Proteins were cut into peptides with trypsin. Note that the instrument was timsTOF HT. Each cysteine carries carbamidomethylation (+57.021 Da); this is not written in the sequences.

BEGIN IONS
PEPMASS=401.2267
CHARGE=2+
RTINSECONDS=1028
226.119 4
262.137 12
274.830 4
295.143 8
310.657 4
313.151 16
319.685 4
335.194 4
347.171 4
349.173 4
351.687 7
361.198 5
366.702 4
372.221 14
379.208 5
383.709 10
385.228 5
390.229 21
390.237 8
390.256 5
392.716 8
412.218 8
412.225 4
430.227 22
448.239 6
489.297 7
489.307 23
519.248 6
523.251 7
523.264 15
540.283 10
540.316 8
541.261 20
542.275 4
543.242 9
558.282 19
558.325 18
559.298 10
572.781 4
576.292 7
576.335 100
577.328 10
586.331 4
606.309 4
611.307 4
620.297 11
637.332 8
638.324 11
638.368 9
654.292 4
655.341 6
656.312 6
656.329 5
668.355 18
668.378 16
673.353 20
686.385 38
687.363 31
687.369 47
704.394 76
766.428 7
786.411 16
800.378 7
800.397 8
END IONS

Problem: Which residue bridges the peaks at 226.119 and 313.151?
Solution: Observed 87.032, residue mass 87.032, matched to serine (S).

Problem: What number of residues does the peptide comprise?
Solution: The peptide is 7 residues long.

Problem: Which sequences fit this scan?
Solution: PQSVKDK (very strong)

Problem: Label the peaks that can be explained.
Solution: 262.137 (y2), 390.237 (y3), 489.307 (y4), 576.335 (y5), 704.394 (y6), 226.119 (b2), 313.151 (b3), 412.218 (b4), 540.316 (b5), 655.341 (b6), 372.221 (y3-18), 558.325 (y5-18), 686.385 (y6-18), 687.369 (y6-17), 295.143 (b3-18), 637.332 (b6-18), 638.324 (b6-17), 392.716 (precursor-17(2+)), 430.227 (SVKD internal)